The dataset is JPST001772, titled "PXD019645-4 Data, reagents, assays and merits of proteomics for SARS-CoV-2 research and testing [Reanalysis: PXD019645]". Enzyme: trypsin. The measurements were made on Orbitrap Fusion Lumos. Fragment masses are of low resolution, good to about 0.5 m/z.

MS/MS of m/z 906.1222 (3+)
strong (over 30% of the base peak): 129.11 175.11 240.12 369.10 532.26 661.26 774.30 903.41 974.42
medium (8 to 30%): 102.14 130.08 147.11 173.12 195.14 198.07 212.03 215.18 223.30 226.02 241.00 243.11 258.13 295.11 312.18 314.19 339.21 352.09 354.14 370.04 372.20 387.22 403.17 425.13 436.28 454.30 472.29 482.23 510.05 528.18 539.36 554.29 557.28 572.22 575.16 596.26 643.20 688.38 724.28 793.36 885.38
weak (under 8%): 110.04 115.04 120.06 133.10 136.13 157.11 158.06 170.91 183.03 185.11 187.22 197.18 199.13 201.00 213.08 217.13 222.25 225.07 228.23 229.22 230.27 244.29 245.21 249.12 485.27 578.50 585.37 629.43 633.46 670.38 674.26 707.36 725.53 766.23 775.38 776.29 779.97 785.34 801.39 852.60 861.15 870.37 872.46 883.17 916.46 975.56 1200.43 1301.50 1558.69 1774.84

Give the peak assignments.
y1 175.11
y3 403.17
y4 532.26
y5 661.26
y6 774.30
y7 903.41
y8 974.42
y13 1558.69
y13²⁺ 779.97
y15 1774.84
b2 258.13
b3 387.22
y1-H2O 157.11
y1-NH3 158.06
y7-H2O 885.38
b2-H2O 240.12
b3-H2O 369.10
b4-H2O 482.23
b5-H2O 596.26
b6-H2O 724.28
a7 801.39
b3-H2O+i 370.04
y6+i 775.38
y8+i 975.56

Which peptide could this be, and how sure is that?
EQELNQSISEKETLIAEIEELDR
Match confidence: 99%

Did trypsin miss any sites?
Uncut after K11; total 1.

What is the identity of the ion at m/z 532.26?
It is y4 at m/z 532.26: the last 4 residues (ELDR), charge 1+.

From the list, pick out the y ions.
y1, y3, y4, y5, y6, y7, y8, y13 and y15.